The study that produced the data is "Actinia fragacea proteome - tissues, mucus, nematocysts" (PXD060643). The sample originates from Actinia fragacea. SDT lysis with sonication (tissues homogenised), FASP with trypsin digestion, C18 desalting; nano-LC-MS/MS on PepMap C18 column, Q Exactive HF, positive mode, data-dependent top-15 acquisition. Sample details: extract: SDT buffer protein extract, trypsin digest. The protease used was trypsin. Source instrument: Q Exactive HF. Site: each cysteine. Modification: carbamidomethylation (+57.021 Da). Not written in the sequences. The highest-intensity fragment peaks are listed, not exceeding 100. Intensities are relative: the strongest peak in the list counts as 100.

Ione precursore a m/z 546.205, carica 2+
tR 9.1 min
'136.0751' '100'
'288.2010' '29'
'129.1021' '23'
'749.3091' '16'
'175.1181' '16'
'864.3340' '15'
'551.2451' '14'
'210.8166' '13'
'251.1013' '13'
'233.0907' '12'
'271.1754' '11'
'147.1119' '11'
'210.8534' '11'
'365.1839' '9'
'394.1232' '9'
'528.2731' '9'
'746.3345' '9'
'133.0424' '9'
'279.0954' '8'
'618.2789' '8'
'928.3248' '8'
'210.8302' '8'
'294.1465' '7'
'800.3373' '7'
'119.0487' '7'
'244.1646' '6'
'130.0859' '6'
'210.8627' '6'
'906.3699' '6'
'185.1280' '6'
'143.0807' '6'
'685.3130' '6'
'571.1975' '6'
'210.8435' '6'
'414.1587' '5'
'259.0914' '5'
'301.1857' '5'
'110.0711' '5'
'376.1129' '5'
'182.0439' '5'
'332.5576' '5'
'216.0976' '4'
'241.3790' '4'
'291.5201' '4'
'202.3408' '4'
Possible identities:
#1 YDDM(ox)ADAM(ox)K, secure, 99%
Elemental formula: C43H66N10O19S2
Matched intensity: 51%
Bonds covered: 7 of 8
Protein match: 14-3-3-like protein 2 (LOC116286467, A0A6P8H7Y1)
Residues: 21-29
Measured neutral mass: 1090.395 Da
Ion assignments: 136.08 [Y immonium], 129.10 [y1-H2O], 749.31 [y7-CH4SO], 864.33 [y8-CH4SO], 551.25 [y5], 251.10 [a2], 147.11 [y1], 365.18 [y3], 394.12 [b3], 279.10 [b2], 928.32 [y8], 294.15 [y2], 130.09 [y1-NH3], 301.19 [y3-CH4SO], 376.11 [b3-H2O]